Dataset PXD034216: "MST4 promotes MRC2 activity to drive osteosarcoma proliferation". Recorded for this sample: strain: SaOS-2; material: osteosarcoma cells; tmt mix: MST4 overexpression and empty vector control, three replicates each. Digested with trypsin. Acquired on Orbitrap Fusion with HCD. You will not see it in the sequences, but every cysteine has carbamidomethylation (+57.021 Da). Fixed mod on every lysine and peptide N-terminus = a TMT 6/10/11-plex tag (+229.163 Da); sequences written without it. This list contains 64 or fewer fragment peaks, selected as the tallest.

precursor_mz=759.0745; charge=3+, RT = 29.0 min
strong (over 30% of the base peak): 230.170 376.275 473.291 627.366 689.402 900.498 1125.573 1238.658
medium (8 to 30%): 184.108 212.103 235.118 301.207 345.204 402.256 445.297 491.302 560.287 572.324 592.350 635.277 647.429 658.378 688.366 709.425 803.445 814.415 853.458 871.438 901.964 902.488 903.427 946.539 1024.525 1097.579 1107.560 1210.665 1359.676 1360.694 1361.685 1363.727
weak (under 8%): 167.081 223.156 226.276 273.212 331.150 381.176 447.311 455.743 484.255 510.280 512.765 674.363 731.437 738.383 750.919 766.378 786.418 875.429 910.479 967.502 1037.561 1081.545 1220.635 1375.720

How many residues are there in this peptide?
19 residues.

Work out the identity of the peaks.
376.275 (y1) | 491.302 (y2) | 592.350 (y3) | 689.402 (y4) | 345.204 (y4(2+)) | 803.445 (y5) | 900.498 (y6) | 1037.561 (y7) | 901.964 (y16(2+)) | 301.207 (b1) | 402.256 (b2) | 473.291 (b3) | 627.366 (b5) | 853.458 (b7) | 910.479 (b8) | 967.502 (b9) | 1024.525 (b10) | 1125.573 (b11) | 1238.658 (b12) | 1375.720 (b13) | 688.366 (b13(2+)) | 786.418 (y5-NH3) | 510.280 (y7-H2O(2+)) | 674.363 (y11-H2O(2+)) | 1107.560 (b11-H2O) | 1220.635 (b12-H2O) | 273.212 (a1) | 445.297 (a3) | 1097.579 (a11) | 1210.665 (a12) | 184.108 (int. PN-CO) | 212.103 (int. PN) | 235.118 (int. HP) | 381.176 (int. PGPE) | 230.170 (cleaved tag)

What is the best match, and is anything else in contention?
ATAPGPEGGGTLHPNPTDK [0.99]

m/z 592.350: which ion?
mz=592.350; ion=y3; description=the last 3 residues (TDK), charge 1+

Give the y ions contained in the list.
y1, y2, y3, y4, y5, y6, y7 and y16.

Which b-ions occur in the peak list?
b1, b2, b3, b5, b7, b8, b9, b10, b11, b12 and b13.